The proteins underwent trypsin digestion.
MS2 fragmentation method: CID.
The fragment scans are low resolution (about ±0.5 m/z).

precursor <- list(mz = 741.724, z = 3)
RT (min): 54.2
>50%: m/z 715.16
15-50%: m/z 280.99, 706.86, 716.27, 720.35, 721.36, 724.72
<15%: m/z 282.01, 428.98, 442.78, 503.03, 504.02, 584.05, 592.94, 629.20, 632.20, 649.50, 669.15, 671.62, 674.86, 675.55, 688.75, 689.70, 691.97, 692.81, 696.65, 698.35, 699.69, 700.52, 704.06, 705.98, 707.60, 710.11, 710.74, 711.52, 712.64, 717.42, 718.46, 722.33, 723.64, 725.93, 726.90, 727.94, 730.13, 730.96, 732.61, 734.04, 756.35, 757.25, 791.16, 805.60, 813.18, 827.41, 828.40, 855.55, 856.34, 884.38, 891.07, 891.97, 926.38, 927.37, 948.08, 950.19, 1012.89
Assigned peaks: 756.35 [y_7], 827.41 [y_8], 926.38 [y_9], 705.98 [y_13++], 855.55 [y_15++], 891.07 [y_16++], 592.94 [b_10++], 649.50 [b_11++], 757.25 [y_7 13C]
First choice: LSEIAE[+57.0215]LKDQLVAGEHSQAK
Conf.: 0.20
Alternatives: LSEIAELKD[+57.0215]QLVAGEHSQAK, probability 0.10; none of these, probability 0.70
Measured neutral mass: 2222.150 Da